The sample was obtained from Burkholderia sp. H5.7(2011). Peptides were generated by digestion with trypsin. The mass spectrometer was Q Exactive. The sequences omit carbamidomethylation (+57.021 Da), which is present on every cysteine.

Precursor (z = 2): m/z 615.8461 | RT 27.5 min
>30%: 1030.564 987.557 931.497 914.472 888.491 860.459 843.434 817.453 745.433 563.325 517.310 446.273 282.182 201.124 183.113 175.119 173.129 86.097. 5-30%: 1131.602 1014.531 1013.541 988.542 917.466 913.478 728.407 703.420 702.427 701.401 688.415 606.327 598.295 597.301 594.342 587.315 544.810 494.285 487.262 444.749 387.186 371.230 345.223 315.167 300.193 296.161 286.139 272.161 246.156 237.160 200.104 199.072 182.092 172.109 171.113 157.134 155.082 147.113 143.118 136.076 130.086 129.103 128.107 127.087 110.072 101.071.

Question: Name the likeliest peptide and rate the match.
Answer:
1. VTVADGK(carb)ATVAR: 0.90

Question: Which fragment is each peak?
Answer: 931.497 [y9], 201.124 [b2], 282.182 [b3-H2O], 173.129 [a2], 517.310 [y5], 745.433 [y7], 183.113 [b2-H2O], 860.459 [y8], 914.472 [y9-NH3], 1030.564 [y10], 843.434 [y8-NH3], 175.119 [y1], 446.273 [y4], 1013.541 [y10-NH3], 728.407 [y7-NH3], 246.156 [y2], 143.118 [VA-CO internal], 272.161 [TVA internal], 171.113 [VA internal], 345.223 [y3], 286.139 [VAD internal], 688.415 [y6], 300.193 [b3], 371.230 [b4], 387.186 [TVAD internal], 913.478 [y9-H2O]

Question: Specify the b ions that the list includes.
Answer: b2, b3 and b4.